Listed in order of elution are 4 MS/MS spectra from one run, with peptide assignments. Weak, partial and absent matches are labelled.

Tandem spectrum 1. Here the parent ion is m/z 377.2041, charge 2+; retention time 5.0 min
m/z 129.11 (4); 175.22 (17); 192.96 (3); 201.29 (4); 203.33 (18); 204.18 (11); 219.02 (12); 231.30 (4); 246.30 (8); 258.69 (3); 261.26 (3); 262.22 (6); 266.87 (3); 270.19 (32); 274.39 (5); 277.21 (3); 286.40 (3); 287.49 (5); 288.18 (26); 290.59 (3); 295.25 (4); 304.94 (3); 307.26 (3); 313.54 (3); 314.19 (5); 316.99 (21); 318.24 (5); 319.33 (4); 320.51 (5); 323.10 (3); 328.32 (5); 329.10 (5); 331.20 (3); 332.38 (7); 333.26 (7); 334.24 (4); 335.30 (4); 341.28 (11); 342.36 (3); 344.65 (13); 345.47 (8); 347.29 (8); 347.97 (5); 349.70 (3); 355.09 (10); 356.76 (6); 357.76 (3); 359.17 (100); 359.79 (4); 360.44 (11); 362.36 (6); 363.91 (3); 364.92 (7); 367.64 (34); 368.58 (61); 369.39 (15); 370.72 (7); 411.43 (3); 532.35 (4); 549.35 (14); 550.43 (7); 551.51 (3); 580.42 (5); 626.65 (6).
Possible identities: not identified

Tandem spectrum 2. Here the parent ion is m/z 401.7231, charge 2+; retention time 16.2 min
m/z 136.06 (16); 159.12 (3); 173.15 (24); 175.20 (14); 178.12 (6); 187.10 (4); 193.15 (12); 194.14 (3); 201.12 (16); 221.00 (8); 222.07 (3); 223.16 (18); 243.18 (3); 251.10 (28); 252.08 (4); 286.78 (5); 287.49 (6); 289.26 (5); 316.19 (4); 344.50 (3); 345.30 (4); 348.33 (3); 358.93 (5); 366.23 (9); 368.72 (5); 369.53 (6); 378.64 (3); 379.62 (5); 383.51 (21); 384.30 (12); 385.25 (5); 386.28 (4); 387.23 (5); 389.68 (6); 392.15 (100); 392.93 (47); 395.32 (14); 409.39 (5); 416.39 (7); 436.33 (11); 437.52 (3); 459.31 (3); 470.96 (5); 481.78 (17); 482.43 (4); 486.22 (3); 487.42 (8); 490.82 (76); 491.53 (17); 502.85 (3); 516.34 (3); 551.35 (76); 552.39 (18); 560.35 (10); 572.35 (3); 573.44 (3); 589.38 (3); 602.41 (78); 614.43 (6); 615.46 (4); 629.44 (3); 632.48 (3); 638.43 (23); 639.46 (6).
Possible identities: unknown

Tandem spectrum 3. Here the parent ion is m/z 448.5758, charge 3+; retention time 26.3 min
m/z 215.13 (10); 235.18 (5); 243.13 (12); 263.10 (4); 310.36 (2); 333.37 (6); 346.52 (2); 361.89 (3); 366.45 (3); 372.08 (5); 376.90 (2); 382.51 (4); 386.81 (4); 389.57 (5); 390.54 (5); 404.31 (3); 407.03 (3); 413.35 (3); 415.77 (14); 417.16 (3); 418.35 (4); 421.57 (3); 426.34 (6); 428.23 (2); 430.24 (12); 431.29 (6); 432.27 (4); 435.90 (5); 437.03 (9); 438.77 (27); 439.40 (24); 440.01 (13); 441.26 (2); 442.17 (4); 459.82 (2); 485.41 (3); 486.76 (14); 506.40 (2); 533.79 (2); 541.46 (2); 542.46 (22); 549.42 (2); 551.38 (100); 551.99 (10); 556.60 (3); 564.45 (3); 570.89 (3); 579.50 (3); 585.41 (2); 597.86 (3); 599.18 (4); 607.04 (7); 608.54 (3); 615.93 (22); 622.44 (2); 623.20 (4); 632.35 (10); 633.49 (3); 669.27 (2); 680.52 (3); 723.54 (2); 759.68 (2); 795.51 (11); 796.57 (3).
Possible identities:
  LEEAEAQALKGGK (90%)
Share of listed intensity explained: 38%
Ions assigned:
m/z 215.13 (10) a2; 235.18 (5) ?; 243.13 (12) b2; 263.10 (4) ?; 310.36 (2) ?; 333.37 (6) ?; 346.52 (2) ?; 361.89 (3) ?; 366.45 (3) ?; 372.08 (5) ?; 376.90 (2) ?; 382.51 (4) ?; 386.81 (4) ?; 389.57 (5) ?; 390.54 (5) ?; 404.31 (3) ?; 407.03 (3) ?; 413.35 (3) ?; 415.77 (14) ?; 417.16 (3) ?; 418.35 (4) ?; 421.57 (3) ?; 426.34 (6) ?; 428.23 (2) ?; 430.24 (12) ?; 431.29 (6) ?; 432.27 (4) ?; 435.90 (5) ?; 437.03 (9) ?; 438.77 (27) ?; 439.40 (24) ?; 440.01 (13) ?; 441.26 (2) ?; 442.17 (4) ?; 459.82 (2) ?; 485.41 (3) ?; 486.76 (14) y10(2+); 506.40 (2) ?; 533.79 (2) ?; 541.46 (2) ?; 542.46 (22) b10(2+) or y11-H2O(2+); 549.42 (2) ?; 551.38 (100) y11(2+); 551.99 (10) ?; 556.60 (3) ?; 564.45 (3) ?; 570.89 (3) ?; 579.50 (3) ?; 585.41 (2) ?; 597.86 (3) ?; 599.18 (4) ?; 607.04 (7) ?; 608.54 (3) ?; 615.93 (22) y12(2+); 622.44 (2) ?; 623.20 (4) ?; 632.35 (10) ?; 633.49 (3) ?; 669.27 (2) ?; 680.52 (3) ?; 723.54 (2) ?; 759.68 (2) ?; 795.51 (11) ?; 796.57 (3) ?.

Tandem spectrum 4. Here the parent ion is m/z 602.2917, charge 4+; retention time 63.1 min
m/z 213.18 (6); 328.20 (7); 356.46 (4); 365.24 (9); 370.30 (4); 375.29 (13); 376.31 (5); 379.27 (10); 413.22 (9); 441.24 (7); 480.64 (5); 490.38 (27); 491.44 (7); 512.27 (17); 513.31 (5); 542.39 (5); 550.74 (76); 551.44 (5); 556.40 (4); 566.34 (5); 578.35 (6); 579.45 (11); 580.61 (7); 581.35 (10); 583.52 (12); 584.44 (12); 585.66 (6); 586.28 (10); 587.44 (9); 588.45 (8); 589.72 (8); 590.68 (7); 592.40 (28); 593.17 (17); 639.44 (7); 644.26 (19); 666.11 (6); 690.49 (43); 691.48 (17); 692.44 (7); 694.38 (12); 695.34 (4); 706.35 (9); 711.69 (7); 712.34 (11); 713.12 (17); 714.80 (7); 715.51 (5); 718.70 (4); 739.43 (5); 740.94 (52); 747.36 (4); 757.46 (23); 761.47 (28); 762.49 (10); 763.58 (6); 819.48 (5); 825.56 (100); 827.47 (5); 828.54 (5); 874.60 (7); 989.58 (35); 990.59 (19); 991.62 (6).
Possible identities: no peptide assigned

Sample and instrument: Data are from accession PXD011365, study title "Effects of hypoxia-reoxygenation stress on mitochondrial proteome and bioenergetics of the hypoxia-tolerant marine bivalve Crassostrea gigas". In terms of species, the sample is from Magallana gigas. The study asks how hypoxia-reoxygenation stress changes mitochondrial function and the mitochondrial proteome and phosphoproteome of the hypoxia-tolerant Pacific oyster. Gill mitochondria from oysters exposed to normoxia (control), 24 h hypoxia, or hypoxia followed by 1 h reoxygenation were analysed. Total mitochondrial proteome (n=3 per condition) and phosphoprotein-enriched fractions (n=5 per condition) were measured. Digestion protease: trypsin. MS2 fragmentation method: CID. Fragments were measured at unit resolution, so match them within 0.5 m/z.